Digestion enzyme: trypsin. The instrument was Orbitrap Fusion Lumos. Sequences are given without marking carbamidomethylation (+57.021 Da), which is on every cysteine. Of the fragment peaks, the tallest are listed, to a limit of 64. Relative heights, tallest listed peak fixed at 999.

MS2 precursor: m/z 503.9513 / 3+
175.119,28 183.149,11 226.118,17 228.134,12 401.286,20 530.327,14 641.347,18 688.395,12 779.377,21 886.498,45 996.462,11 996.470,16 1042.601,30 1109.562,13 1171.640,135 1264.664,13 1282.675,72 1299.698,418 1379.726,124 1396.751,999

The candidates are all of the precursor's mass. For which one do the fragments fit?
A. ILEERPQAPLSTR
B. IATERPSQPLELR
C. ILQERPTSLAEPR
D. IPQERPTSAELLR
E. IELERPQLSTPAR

Best fit: D

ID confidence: 99%
Explained peaks:
mz,ion
175.119,y1
183.149,a2
226.118,internal PQ
401.286,y3
530.327,y4
641.347,y11-H2O++
688.395,y6
886.498,y8
1042.601,y9
1109.562,b10
1171.640,y10
1282.675,y11-NH3
1299.698,y11
1379.726,y12-NH3
1396.751,y12